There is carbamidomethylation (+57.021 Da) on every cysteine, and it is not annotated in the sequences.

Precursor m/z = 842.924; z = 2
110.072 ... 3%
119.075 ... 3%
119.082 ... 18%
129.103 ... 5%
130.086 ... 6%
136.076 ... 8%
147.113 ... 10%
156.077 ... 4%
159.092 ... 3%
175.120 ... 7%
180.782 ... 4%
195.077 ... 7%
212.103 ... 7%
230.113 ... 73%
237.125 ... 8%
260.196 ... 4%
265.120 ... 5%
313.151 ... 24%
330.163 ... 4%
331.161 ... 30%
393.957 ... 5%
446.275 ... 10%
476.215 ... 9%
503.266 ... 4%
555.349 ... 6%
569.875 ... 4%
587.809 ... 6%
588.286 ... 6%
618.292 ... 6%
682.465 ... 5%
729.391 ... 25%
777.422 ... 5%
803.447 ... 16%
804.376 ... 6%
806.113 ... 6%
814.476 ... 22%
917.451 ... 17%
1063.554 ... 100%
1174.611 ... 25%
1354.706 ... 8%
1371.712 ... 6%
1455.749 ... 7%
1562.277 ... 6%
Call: TQTYQPYNKDWIK, probability 0.99
Modifications: none | Formula: C78H113N19O23 | Calculated mass: 1683.8257 Da | Explained intensity: 68% | Bonds covered: 7 of 12 | Species: Homo sapiens | Stretches of unproven order: T1-Q2, Y4-Q5, P6-Y7, N8-D10
Fragment annotation: y1 +K 147.11; y2 +I 260.20; y3 +W 446.28; y6 +NKD 803.45; y8 +PY 1063.55; y10 +YQ 1354.71; y11 +T 1455.75; b2 +TQ 230.11; b3 +T 331.16; y1-H2O 129.10; y1-NH3 130.09; y9-NH3 1174.61; y9-NH3²⁺ 587.81; b2-H2O 212.10; b3-H2O 313.15; b4-H2O 476.22; internal TY-CO 237.13; internal TY 265.12; internal PYNKD 618.29; Y immonium 136.08; W immonium 159.09

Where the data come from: Sample source (organism): Homo sapiens. The experiment used HCD for fragmentation.